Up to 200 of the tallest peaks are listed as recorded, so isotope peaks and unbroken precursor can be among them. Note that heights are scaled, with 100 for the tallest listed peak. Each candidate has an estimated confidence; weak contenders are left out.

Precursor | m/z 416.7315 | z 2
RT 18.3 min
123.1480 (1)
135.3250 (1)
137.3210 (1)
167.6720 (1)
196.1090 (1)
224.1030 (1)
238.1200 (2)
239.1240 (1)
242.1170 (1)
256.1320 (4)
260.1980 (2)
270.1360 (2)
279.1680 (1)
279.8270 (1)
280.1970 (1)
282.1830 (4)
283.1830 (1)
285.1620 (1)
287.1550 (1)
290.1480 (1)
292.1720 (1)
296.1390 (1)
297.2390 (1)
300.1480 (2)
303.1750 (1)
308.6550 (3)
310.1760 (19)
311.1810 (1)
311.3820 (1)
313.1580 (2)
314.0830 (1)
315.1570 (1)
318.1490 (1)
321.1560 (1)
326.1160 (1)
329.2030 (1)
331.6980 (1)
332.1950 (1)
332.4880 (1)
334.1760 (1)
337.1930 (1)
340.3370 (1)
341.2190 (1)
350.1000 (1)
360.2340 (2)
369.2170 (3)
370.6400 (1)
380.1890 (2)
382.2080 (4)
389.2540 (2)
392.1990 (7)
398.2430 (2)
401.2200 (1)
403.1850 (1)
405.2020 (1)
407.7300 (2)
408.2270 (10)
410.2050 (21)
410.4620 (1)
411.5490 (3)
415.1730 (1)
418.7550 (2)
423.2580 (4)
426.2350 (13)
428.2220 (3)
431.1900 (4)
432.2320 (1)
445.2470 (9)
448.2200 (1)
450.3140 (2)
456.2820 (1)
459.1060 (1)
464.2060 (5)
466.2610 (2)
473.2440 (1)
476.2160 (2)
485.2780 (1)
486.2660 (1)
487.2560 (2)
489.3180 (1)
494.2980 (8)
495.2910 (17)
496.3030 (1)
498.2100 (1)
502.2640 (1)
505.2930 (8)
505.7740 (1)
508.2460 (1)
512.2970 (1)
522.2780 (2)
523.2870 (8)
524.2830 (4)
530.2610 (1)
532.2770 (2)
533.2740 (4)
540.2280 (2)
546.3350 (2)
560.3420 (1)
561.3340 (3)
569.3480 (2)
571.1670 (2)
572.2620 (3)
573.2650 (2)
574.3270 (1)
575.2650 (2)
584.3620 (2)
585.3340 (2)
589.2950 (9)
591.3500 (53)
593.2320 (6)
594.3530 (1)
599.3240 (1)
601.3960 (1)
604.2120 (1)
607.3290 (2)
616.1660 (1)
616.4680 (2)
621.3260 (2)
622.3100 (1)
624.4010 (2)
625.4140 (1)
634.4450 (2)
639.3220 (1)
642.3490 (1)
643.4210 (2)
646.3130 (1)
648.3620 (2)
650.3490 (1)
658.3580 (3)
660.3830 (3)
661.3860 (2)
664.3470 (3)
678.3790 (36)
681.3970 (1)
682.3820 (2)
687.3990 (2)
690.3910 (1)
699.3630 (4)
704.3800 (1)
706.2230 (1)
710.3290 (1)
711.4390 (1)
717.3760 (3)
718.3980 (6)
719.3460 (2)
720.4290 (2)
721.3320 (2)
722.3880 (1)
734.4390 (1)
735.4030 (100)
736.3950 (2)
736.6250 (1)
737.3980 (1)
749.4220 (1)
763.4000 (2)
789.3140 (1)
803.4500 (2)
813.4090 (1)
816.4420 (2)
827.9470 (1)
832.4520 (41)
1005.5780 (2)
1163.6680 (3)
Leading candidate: PGSPAIYK (confidence 0.99)
Modifications: none; Elemental formula: C39H61N9O11; Backbone bonds with an ion: 6 of 7; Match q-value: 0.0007; Protein: E3 SUMO-protein ligase RanBP2 (Ranbp2, Q9ERU9); Residues: 126-133; Protein's organism: Mus musculus; Specificity: one end was not made by the enzyme; Order not shown by the fragments: Y7-K8
Marked peaks:
224.1030 → b3-H2O
282.1830 → internal PAI
310.1760 → y2
311.1810 → y2 13C
321.1560 → b4-H2O
382.2080 → a5
407.7300 → precursor-H2O²⁺
410.2050 → b5
423.2580 → y3
445.2470 → internal PAIY
494.2980 → y4
495.2910 → a6
523.2870 → b6
574.3270 → y5-NH3
591.3500 → y5
678.3790 → y6
735.4030 → y7
832.4520 → precursor

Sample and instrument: Source species: Mus musculus. Peptides were produced with trypsin as the protease. The mass spectrometer was timsTOF Pro.